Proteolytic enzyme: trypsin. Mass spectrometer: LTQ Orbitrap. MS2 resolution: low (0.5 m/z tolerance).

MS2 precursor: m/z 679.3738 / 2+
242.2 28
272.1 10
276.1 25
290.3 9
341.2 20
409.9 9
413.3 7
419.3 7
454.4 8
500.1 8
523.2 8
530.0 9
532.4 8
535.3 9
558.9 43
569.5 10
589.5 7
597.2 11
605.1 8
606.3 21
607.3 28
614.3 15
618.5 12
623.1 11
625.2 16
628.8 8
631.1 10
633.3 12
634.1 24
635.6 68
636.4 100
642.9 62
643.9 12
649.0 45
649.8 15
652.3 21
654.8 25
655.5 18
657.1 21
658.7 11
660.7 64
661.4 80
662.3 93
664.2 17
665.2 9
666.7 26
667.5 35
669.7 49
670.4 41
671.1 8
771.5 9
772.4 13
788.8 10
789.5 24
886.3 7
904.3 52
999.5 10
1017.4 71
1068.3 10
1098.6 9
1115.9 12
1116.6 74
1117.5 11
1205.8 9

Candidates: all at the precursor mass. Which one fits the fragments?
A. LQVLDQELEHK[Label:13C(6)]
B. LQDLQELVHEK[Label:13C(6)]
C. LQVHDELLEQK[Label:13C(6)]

A, that is, LQVLDQELEHK[Label:13C(6)].

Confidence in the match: 99%
Peak labels:
290.3  y2
419.3  y3
532.4  y4
661.4  y5
789.5  y6
904.3  y7
1017.4  y8
1116.6  y9
558.9  y9++
623.1  y10++
242.2  b2
341.2  b3
454.4  b4
569.5  b5
1205.8  b10
272.1  y2-H2O
772.4  y6-NH3
886.3  y7-H2O
999.5  y8-H2O
1098.6  y9-H2O
670.4  p-H2O++
1117.5  y9 isotope